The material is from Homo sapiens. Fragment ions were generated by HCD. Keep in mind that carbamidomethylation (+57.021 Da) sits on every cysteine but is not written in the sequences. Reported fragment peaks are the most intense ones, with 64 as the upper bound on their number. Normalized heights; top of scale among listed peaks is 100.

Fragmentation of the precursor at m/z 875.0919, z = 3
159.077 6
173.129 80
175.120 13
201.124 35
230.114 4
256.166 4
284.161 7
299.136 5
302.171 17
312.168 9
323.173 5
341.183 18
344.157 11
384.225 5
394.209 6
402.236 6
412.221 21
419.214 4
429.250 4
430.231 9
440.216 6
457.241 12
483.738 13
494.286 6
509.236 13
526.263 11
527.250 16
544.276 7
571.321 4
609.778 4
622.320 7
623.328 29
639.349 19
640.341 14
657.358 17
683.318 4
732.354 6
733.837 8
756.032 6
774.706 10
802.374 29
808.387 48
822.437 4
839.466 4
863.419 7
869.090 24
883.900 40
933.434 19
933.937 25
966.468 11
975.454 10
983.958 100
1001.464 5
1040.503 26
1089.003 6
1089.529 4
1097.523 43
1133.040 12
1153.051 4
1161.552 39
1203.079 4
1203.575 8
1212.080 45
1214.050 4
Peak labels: 175.12 is y1 +R; 494.29 is y3 +YR; 623.33 is y4 +E; 312.17 is y4++; 419.21 is y6++ +VD; 966.47 is y7 +E; 483.74 is y7++; 609.78 is y9++ +HD; 683.32 is y10++ +F; 733.84 is y11++ +T; 802.37 is y12++ +H; 883.90 is y13++ +Y; 933.43 is y14++ +V; 983.96 is y15++ +T; 1040.50 is y16++ +I; 1097.52 is y17++ +N; 1133.04 is y18++ +A; 1161.55 is y19++ +G; 774.71 is y19+++; 1212.08 is y20++ +T; 808.39 is y20+++; 201.12 is b2 +SL; 302.17 is b3 +T; 430.23 is b5 +GA; 544.28 is b6 +N; 657.36 is b7 +I; 975.45 is y15-NH3++; 1089.00 is y17-NH3++; 1203.08 is y20-H2O++; 284.16 is b3-H2O; 341.18 is b4-H2O; 412.22 is b5-H2O; 526.26 is b6-H2O; 527.25 is b6-NH3; 639.35 is b7-H2O; 839.47 is b9-H2O; 173.13 is a2; 402.24 is a5; 869.09 is parent-H2O+++; 159.08 is int(TG); 230.11 is int(TGA); 344.16 is int(TGAN); 933.94 is y14++ isotope; 1203.58 is y20-H2O++ isotope
First choice: SLTGANITVYHTFHDEVDEYRR [0.99]
Chemical formula: C115H171N33O38; Theoretical neutral mass: 2622.2463 Da; Precursor error: +2.9 ppm; Intensity explained: 88%; Bond coverage: 17 of 21; Taxon: Homo sapiens; Precursor neutral mass: 2622.254 Da; Order not fixed by the main ion series: S1-L2, H14-D15, V17-D18, Y20-R21